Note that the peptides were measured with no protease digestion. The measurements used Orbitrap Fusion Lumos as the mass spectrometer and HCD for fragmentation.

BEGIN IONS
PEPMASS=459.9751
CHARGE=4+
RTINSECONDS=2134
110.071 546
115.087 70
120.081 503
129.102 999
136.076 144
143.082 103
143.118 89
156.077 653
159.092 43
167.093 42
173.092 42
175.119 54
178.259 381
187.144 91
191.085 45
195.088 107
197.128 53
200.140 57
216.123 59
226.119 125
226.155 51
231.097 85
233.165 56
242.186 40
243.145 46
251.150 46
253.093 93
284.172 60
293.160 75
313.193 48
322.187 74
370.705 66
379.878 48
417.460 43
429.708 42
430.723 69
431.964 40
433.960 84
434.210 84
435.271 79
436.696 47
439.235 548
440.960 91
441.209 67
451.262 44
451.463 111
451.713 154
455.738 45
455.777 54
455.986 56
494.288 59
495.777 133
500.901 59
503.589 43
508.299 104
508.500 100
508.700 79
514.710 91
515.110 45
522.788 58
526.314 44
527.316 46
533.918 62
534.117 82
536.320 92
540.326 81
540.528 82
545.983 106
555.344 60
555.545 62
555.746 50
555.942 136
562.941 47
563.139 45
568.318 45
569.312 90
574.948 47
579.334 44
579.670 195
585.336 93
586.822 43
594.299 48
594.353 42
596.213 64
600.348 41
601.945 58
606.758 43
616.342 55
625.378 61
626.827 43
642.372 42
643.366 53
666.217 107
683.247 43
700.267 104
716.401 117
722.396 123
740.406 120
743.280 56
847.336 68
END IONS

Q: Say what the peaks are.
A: 156.077 = y1+; 439.235 = y7++; 110.071 = imm(H); 120.081 = imm(F); 555.942 = y13+++; 495.777 = y8++; 722.396 = y6-H2O+; 740.406 = y6+; 508.299 = y4-H2O+; 700.267 = b6+; 569.312 = y9++; 293.160 = y7+++; 430.723 = y7-NH3++; 847.336 = b7+; 370.705 = y6++; 625.378 = y5+; 284.172 = y2+; 379.878 = y9+++; 313.193 = y5++; 574.948 = y14+++; 526.314 = y4+; 626.827 = y10++; 683.247 = b6-NH3+; 606.758 = b10++

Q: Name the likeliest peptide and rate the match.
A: NGHEFDFIHDVNKKH
Chance of being right: 99%